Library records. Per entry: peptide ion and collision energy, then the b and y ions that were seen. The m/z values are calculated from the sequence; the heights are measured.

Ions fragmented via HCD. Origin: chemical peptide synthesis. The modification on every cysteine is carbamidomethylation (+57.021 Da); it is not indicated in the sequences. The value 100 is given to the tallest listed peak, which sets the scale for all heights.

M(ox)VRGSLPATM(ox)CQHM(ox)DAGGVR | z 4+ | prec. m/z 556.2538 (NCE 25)
175.119, 1.6 "y_1"
274.136, 1.2 "b_5^2"
330.679, 5.2 "b_6^2"
361.169, 0.9 "y_7^2"
379.205, 15.9 "b_7^2"
388.230, 3.1 "y_4"
414.723, 4.8 "b_8^2"
429.698, 2.8 "y_8^2"
431.843, 1.9 "y_11^3"
459.267, 3.6 "y_5"
465.247, 2.4 "b_9^2"
465.525, 9.2 "y_12^3"
493.727, 0.7 "y_9^2"
501.228, 1.1 "b_13^3"
521.555, 100.0 "y_14^3"
547.266, 20.7 "b_5"
559.250, 1.8 "y_15^3"
573.743, 8.5 "y_10^2"
647.260, 14.8 "y_11^2"
659.301, 0.9 "y_18^3"
660.350, 68.3 "b_6"
697.784, 26.8 "y_12^2"
721.330, 1.5 "y_7"
733.303, 16.4 "y_13^2"
751.339, 0.8 "b_13^2"
781.829, 27.8 "y_14^2"
828.440, 5.6 "b_8"
858.389, 1.2 "y_8"

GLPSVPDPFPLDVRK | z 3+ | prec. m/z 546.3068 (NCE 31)
147.113, 2.4 "y_1"
171.113, 12.3 "b_2"
201.645, 0.9 "y_3^2"
268.166, 1.3 "b_3"
303.214, 1.5 "y_2"
315.700, 0.4 "y_5^2"
364.227, 88.2 "y_6^2"
402.282, 24.1 "y_3"
437.761, 3.0 "y_7^2"
454.266, 2.1 "b_5"
486.287, 48.2 "y_8^2"
517.309, 13.8 "y_4"
543.801, 4.6 "y_9^2"
592.327, 52.1 "y_10^2"
630.393, 10.3 "y_5"
641.861, 11.2 "y_11^2"
666.346, 0.7 "b_7"
685.377, 4.5 "y_12^2"
727.446, 100.0 "y_6"
733.904, 14.7 "y_13^2"
763.398, 0.6 "b_8"
874.515, 2.5 "y_7"
971.567, 18.0 "y_8"
1086.594, 1.9 "y_9"
1183.647, 11.1 "y_10"

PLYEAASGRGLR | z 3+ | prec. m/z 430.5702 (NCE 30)
175.119, 12.8 "y_1"
211.144, 10.9 "b_2"
288.203, 7.1 "y_2"
323.193, 0.9 "y_6^2"
358.712, 2.1 "y_7^2"
394.230, 14.8 "y_8^2"
458.752, 18.9 "y_9^2"
540.283, 100.0 "y_10^2"
596.825, 60.6 "y_11^2"
716.416, 1.0 "y_7"
916.496, 0.9 "y_9"

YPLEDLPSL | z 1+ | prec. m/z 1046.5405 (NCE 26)
219.134, 0.6 "y_2"
261.123, 3.6 "b_2"
316.187, 19.9 "y_3"
374.207, 3.8 "b_3"
429.271, 6.2 "y_4"
503.250, 10.8 "b_4"
618.277, 25.2 "b_5"
673.340, 1.9 "y_6"
731.361, 100.0 "b_6"
786.424, 0.8 "y_7"
828.414, 3.8 "b_7"
883.477, 4.4 "y_8"
915.446, 6.0 "b_8"

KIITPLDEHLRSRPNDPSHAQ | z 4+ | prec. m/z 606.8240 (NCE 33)
147.076, 100.0 "y_1"
218.114, 30.8 "y_2"
242.186, 24.1 "b_2"
355.172, 5.8 "y_3"
355.270, 6.7 "b_3"
433.194, 1.2 "y_8^2"
442.204, 1.9 "y_4"
456.318, 2.3 "b_4"
505.591, 3.3 "y_13^3"
539.257, 30.3 "y_5"
548.605, 7.9 "y_14^3"
629.346, 1.7 "b_16^3"
656.993, 47.6 "y_17^3"
689.353, 2.2 "y_12^2"
690.675, 26.9 "y_18^3"
728.370, 19.1 "y_19^3"
736.394, 3.2 "b_19^3"
757.882, 3.8 "y_13^2"
760.073, 2.1 "b_20^3"
766.065, 2.0 "y_20^3"
822.404, 4.1 "y_14^2"
936.459, 3.3 "y_16^2"
984.985, 23.2 "y_17^2"
1035.509, 7.0 "y_18^2"
1092.051, 1.7 "y_19^2"

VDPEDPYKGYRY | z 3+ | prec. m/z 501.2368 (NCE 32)
182.081, 8.3 "y_1"
215.103, 27.5 "b_2"
338.182, 2.2 "y_2"
343.685, 4.4 "y_5^2"
425.216, 3.0 "y_6^2"
473.743, 57.2 "y_7^2"
501.232, 5.1 "b_9^2"
501.246, 5.1 "y_3"
531.256, 23.7 "y_8^2"
558.267, 45.9 "y_4"
595.777, 15.7 "y_9^2"
644.304, 100.0 "y_10^2"
686.362, 27.2 "y_5"
701.817, 12.9 "y_11^2"
849.425, 12.4 "y_6"
946.478, 60.7 "y_7"
1061.505, 13.6 "y_8"
1190.548, 5.2 "y_9"

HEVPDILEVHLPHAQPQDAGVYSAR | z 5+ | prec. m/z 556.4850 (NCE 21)
167.098, 0.5 "y_3^2"
175.119, 1.5 "y_1"
246.156, 2.7 "y_2"
248.629, 18.2 "y_4^2"
267.109, 1.0 "b_2"
298.164, 3.4 "y_5^2"
326.674, 2.3 "y_6^2"
333.188, 17.3 "y_3"
362.193, 0.4 "y_7^2"
366.177, 1.5 "b_3"
402.716, 0.4 "b_7^2"
428.231, 0.4 "b_11^3"
467.237, 0.6 "b_8^2"
496.251, 65.7 "y_4"
516.772, 0.5 "b_9^2"
537.274, 0.6 "y_15^3"
572.634, 3.4 "b_15^3"
578.257, 1.9 "b_5"
585.301, 1.6 "b_10^2"
595.320, 3.6 "y_5"
604.985, 0.5 "b_16^3"
641.843, 1.1 "b_11^2"
647.671, 5.1 "b_17^3"
652.341, 12.5 "y_6"
658.998, 0.9 "y_18^3"
686.013, 31.3 "b_18^3"
691.341, 1.8 "b_6"
709.692, 12.7 "b_19^3"
728.699, 100.0 "b_20^3"
758.899, 0.5 "b_13^2"
761.722, 15.5 "b_21^3"
794.418, 0.7 "b_14^2"
804.425, 0.5 "b_7"
838.405, 0.6 "y_8"
858.447, 6.1 "b_15^2"
933.468, 0.7 "b_8"
1092.545, 0.7 "b_20^2"